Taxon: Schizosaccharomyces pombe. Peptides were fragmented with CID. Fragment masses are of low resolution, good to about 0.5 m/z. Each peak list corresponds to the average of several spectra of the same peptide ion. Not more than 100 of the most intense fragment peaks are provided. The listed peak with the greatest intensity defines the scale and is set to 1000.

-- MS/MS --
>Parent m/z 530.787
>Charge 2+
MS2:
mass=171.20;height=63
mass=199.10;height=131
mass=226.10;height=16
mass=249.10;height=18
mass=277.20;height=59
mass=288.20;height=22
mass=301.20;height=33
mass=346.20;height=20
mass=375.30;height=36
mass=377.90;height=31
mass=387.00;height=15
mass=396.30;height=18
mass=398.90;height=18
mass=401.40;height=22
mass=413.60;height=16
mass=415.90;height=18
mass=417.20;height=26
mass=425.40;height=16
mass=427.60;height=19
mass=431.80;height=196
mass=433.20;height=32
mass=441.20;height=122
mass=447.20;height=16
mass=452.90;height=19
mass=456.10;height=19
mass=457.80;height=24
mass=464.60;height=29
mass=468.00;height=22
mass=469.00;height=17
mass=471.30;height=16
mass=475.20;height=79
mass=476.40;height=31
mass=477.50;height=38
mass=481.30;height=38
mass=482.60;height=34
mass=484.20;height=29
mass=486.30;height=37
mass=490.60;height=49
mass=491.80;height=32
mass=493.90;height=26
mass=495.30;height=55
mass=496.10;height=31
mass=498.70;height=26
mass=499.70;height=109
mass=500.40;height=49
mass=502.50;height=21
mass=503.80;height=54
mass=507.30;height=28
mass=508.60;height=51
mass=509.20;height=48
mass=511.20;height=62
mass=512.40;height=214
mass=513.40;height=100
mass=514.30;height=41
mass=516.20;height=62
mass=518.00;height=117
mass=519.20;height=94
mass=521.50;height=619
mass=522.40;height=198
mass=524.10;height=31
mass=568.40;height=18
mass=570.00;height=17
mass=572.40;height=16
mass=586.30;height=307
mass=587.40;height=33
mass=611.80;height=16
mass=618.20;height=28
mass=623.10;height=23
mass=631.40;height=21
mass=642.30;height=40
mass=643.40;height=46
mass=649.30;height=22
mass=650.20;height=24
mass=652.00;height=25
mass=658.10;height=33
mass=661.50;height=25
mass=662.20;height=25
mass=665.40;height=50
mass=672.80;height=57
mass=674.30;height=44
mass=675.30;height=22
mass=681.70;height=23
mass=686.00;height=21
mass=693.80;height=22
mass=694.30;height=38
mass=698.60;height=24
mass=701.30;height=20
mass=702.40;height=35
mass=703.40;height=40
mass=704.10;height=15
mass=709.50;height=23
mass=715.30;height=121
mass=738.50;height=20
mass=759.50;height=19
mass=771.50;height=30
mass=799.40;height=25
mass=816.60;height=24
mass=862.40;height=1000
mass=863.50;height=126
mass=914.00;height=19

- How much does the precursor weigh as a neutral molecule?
  With 1.00728 as the proton mass, (m/z − 1.00728) × 2 = 1059.559 Da.

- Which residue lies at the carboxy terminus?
  The residue is lysine (K).

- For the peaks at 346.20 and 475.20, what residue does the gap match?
  The difference is 129.00, which corresponds to glutamate (E), residue mass 129.04.

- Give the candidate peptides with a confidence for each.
    VVFEPTSGPK	confident, 99%

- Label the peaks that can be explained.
  301.20: y3 | 586.30: y6 | 715.30: y7 | 862.40: y8 | 431.80: y8²⁺ | 199.10: b2 | 346.20: b3 | 475.20: b4 | 799.40: b8-H2O | 171.20: a2 | 521.50: p-H2O²⁺ | 476.40: b4 13C | 587.40: y6 13C | 863.50: y8 13C

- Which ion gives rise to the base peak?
  That's y8 at m/z 862.40, in other words the last 8 residues (FEPTSGPK), charge 1+.

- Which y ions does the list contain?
  y3, y6, y7 and y8.

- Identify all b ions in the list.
  b2, b3 and b4.

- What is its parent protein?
  Pseudouridine-metabolizing bifunctional protein C1861.05 (SPBC1861.05, Q9USY1), residues 548 to 557.